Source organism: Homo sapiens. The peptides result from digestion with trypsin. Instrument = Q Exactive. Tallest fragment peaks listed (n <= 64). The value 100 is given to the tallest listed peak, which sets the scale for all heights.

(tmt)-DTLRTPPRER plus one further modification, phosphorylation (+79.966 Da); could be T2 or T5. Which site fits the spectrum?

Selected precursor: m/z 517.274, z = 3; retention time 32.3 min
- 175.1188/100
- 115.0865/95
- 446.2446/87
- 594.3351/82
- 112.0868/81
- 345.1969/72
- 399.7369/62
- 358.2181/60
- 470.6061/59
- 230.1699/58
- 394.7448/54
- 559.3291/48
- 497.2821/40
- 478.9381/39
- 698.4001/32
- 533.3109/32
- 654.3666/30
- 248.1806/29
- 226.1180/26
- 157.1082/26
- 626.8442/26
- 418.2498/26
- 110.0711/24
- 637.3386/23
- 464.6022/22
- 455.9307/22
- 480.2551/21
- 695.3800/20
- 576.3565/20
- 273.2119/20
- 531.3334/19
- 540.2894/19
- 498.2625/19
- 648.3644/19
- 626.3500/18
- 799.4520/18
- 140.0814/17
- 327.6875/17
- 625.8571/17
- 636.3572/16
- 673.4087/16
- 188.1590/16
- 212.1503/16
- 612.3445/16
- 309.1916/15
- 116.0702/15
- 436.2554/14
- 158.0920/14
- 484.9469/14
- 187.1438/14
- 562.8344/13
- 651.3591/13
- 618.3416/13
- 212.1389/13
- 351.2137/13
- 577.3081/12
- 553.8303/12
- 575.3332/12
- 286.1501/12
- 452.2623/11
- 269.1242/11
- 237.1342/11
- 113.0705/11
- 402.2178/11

Judged by b4²⁺ at 358.2181, b2 at 446.2446 and b3 at 559.3291, the fit is to T5 and not to T2. The modified site is T5, giving (tmt)-DTLRT(ph)PPRER.

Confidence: 99%
Annotated peaks:
R-NH3 immonium	112.0868
y1-H2O	157.1082
y1-NH3	158.0920
y1	175.1188
intact tag	230.1699
y2-H2O	286.1501
y5²⁺	327.6875
b1	345.1969
int PPR	351.2137
b4²⁺	358.2181
b5-H3PO4²⁺	399.7369
a2	418.2498
b2	446.2446
int PPRE	480.2551
a3	531.3334
y4-NH3	540.2894
b3	559.3291
y5-H2O	636.3572
y5-NH3	637.3386
y5	654.3666
b4-NH3	698.4001